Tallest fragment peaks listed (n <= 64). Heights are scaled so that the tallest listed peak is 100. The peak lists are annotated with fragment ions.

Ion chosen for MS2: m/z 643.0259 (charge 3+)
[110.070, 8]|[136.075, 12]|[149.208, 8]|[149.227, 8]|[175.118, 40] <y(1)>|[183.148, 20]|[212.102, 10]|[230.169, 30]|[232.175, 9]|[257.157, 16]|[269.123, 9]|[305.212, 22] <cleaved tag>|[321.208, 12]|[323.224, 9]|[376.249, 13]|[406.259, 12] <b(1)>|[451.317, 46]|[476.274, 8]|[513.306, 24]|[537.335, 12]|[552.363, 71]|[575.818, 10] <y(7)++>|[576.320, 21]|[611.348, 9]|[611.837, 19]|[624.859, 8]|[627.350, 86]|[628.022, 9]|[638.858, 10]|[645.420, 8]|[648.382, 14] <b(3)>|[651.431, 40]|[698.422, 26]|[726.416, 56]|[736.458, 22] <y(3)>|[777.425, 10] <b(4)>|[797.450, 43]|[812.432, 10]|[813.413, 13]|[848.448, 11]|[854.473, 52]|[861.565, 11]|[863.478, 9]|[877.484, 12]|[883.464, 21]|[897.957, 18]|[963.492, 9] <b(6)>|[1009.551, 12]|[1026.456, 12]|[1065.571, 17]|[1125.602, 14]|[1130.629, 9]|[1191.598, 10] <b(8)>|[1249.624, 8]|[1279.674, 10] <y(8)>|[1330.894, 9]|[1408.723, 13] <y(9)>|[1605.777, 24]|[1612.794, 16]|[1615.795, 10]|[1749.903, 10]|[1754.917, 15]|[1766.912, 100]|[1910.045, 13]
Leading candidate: [TMTpro]-TIEEGELDK[TMTpro]ER
Estimated confidence: high
Runners-up: none in contention
Molecular formula: C70[13C]14H141N17[15N]4O29 | Calculated mass: 1926.0555 Da | Share of listed intensity explained: 14% | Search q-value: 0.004 | Species: Mus musculus | Cleavage: one end was not made by the enzyme

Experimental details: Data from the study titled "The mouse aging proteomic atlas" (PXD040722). Sample species: Mus musculus. Experimental condition: strain: C57BL/6J; genotype: wild type; mixed in run: ages 6, 15, 24 and 30 months. enzyme=trypsin. The instrument used was Orbitrap Fusion Lumos.